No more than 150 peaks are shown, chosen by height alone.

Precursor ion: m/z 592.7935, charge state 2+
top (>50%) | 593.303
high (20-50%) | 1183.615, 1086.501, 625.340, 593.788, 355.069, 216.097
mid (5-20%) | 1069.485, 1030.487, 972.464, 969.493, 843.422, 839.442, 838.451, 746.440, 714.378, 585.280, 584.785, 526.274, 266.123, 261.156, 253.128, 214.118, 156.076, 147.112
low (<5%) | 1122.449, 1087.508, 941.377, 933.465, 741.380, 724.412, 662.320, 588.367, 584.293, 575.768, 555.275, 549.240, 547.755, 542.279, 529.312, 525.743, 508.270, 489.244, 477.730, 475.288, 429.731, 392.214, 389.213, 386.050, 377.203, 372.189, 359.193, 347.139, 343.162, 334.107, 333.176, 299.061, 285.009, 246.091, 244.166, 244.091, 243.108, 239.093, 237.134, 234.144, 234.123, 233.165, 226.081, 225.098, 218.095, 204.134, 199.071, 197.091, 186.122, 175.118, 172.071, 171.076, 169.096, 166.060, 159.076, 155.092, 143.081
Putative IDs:
#1 TNMNVVHQNK [99%]
PTMs: none; Calculated monoisotopic mass: 1183.5768 Da; Intensity explained: 22%; Bonds covered: 9 of 9; Stretches of unproven order: none
Assigned peaks: 147.112: y1 | 199.071: b2-NH3 | 216.097: b2 | 261.156: y2 | 347.139: b3 | 372.189: y3-NH3 | 389.213: y3 | 526.274: y4 | 542.279: y9++ | 625.340: y5 | 724.412: y6 | 838.451: y7 | 969.493: y8

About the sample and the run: The sample comes from Homo sapiens. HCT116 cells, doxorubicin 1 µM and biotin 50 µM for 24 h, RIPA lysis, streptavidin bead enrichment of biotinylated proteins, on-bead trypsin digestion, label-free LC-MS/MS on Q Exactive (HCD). The peptides come from proteins digested with trypsin. Spectra from Q Exactive. Fragments with a clear isotope pattern were recalculated as singly charged ions.